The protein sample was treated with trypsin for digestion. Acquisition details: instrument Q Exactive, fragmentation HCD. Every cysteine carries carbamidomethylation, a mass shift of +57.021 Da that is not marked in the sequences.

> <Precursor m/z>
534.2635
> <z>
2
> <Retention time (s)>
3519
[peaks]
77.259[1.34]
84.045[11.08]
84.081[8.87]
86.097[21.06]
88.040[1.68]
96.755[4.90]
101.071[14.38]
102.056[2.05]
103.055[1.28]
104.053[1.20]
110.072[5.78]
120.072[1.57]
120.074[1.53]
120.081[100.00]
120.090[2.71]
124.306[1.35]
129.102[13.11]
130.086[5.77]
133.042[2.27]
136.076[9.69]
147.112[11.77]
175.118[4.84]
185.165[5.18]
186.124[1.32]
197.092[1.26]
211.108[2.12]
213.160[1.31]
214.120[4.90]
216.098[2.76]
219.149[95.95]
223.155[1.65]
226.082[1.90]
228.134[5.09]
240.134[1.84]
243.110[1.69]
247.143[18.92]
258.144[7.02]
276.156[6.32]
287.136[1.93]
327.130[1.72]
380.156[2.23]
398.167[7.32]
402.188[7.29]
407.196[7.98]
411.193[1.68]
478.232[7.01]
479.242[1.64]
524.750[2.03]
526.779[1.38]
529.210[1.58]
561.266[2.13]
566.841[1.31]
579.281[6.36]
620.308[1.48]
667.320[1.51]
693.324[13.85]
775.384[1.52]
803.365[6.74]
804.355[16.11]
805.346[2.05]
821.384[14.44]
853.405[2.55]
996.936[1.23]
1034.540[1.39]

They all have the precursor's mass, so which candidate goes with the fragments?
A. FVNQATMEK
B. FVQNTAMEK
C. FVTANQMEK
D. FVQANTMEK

B, that is, FVQNTAMEK. Series b and y, matched ions: 7 for A, 9 for B, 6 for C and 7 for D.

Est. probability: 99%
Fragment annotation: 84.045 (imm(E-H2O)), 84.081 (imm(K-NH3)), 101.071 (imm(Q)), 102.056 (imm(E)), 104.053 (imm(M)), 120.081 (imm(F)), 129.102 (y1-H2O), 130.086 (y1-NH3), 147.112 (y1), 216.098 (NT internal), 219.149 (a2), 228.134 (VQ internal), 243.110 (QN internal), 247.143 (b2), 258.144 (y2-H2O), 276.156 (y2), 287.136 (NTA internal), 402.188 (y7-H2O++), 407.196 (y3), 411.193 (y7++), 478.232 (y4), 561.266 (y5-H2O), 579.281 (y5), 693.324 (y6), 803.365 (y7-H2O), 804.355 (y7-NH3), 821.384 (y7)